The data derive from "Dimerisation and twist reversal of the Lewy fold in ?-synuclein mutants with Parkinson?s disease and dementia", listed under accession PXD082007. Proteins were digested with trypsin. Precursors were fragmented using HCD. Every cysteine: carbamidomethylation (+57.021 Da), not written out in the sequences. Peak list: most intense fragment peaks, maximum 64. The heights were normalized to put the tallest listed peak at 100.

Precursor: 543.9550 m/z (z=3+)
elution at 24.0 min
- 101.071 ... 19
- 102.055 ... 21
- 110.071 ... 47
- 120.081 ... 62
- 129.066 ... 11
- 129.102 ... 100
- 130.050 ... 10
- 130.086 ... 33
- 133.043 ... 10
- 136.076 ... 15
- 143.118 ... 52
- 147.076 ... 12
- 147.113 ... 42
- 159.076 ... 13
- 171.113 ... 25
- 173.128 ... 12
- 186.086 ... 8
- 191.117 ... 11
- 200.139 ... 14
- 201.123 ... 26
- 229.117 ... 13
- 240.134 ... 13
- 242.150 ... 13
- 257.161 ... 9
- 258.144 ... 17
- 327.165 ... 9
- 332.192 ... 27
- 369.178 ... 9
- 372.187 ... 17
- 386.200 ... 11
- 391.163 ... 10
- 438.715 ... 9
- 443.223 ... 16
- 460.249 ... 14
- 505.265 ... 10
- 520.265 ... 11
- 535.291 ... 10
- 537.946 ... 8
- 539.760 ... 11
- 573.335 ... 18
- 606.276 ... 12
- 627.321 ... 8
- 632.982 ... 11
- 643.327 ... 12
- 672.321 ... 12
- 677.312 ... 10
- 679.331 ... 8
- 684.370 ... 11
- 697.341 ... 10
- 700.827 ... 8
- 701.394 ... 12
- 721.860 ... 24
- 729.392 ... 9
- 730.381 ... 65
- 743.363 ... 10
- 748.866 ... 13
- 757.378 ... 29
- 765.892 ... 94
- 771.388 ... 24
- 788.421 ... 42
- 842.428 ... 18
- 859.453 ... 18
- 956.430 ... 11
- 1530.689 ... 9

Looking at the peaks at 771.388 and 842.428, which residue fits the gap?
Gap of 71.040 observed, consistent with residue mass 71.037 for alanine (A).

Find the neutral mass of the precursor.
Using (m/z − 1.00728) × 3, the mass is 1628.843 Da.

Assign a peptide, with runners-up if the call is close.
VAGRVCQASQLQGQK
Certainty: almost certain, 99%

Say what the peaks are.
101.07 (Q immonium); 129.07 (int. AG); 129.10 (y1-H2O); 130.09 (y1-NH3); 133.04 (C(cam) immonium); 143.12 (a2); 147.11 (y1); 159.08 (int. AS); 171.11 (b2); 186.09 (int. QG); 200.14 (a3); 242.15 (int. QL); 257.16 (y2-H2O); 258.14 (y2-NH3); 332.19 (y3); 386.20 (b7++); 443.22 (y4-NH3); 460.25 (y4); 520.27 (b10-H2O++); 537.95 (precursor-H2O+++); 573.34 (y5); 643.33 (b6); 684.37 (y6-NH3); 701.39 (y6); 721.86 (y13-NH3++); 730.38 (y13++); 757.38 (y14-NH3++); 765.89 (y14++); 771.39 (b7); 788.42 (y7); 842.43 (b8); 859.45 (y8)

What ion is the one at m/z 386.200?
The ion observed at m/z 386.200 is b7++. It represents the first 7 residues (VAGRVCQ), charge 2+.

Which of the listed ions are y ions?
y1, y3, y4, y5, y6, y7, y8, y13 and y14.